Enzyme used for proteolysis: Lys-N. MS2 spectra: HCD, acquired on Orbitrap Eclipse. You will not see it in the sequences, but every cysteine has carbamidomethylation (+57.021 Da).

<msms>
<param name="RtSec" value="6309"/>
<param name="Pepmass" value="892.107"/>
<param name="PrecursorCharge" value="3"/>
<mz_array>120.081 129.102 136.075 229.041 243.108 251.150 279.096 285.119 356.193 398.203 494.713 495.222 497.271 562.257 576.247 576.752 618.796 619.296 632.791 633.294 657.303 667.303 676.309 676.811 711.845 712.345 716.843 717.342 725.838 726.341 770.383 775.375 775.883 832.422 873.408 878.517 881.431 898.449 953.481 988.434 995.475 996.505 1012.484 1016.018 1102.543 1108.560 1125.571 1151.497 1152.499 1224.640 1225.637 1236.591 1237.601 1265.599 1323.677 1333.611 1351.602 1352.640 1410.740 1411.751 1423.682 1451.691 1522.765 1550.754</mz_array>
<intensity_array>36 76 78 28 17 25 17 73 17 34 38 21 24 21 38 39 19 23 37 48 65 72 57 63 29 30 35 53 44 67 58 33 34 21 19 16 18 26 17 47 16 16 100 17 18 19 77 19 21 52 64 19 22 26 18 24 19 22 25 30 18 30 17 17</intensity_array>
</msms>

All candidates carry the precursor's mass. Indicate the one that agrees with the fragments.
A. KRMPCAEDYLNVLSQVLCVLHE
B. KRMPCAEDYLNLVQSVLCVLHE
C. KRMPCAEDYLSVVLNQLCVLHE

(C)

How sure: near certain
Peak assignments: 285.12 (y2) | 398.20 (y3) | 497.27 (y4) | 657.30 (y5) | 770.38 (y6) | 898.45 (y7) | 1012.48 (y8) | 1125.57 (y9) | 1224.64 (y10) | 1410.74 (y12) | 873.41 (b7) | 988.43 (b8) | 494.71 (b8++) | 1151.50 (b9) | 576.25 (b9++) | 632.79 (b10++) | 1351.60 (b11) | 676.31 (b11++) | 725.84 (b12++) | 775.38 (b13++) | 995.48 (y8-NH3) | 1108.56 (y9-NH3) | 1333.61 (b11-H2O) | 667.30 (b11-H2O++) | 716.84 (b12-H2O++) | 243.11 (NQ internal) | 251.15 (LH internal) | 279.10 (DY internal) | 356.19 (LNQ internal) | 136.08 (imm Y) | 576.75 (b9++ 13C) | 633.29 (b10++ 13C) | 676.81 (b11++ 13C) | 717.34 (b12-H2O++ 13C) | 726.34 (b12++ 13C) | 775.88 (b13++ 13C) | 1152.50 (b9 13C) | 1225.64 (y10 13C) | 1411.75 (y12 13C)